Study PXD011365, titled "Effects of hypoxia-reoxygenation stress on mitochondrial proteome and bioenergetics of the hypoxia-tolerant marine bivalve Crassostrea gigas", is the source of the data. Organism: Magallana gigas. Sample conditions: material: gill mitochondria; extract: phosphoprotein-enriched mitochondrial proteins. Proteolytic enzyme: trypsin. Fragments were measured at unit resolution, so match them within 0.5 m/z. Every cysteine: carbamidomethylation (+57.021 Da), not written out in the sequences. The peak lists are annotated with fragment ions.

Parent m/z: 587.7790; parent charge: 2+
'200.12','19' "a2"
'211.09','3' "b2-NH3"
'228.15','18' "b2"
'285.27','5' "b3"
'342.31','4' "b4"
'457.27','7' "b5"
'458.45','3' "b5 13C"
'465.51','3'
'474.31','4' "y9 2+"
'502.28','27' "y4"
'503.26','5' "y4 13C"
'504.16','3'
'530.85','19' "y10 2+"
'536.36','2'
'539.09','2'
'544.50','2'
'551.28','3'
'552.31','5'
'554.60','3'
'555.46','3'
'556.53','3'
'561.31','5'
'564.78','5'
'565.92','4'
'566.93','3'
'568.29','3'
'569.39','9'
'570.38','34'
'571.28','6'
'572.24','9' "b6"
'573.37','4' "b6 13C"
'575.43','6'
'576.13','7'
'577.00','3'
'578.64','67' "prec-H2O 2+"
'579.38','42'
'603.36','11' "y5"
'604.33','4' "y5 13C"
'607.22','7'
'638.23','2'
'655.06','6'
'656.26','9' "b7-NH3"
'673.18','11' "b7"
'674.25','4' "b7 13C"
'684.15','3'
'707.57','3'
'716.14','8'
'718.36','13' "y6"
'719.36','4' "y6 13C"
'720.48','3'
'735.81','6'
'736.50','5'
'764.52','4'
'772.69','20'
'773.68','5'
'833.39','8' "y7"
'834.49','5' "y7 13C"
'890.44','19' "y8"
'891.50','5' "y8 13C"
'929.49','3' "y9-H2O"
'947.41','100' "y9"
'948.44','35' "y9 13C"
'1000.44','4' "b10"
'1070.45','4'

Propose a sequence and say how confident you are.
* NLGGDDTPMVR (near certain, 99%)

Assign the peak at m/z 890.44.
The ion y8 gives the peak at m/z 890.44; it corresponds to the last 8 residues (GDDTPMVR), charge 1+.

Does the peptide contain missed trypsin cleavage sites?
No.

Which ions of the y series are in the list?
y4, y5, y6, y7, y8, y9 and y10.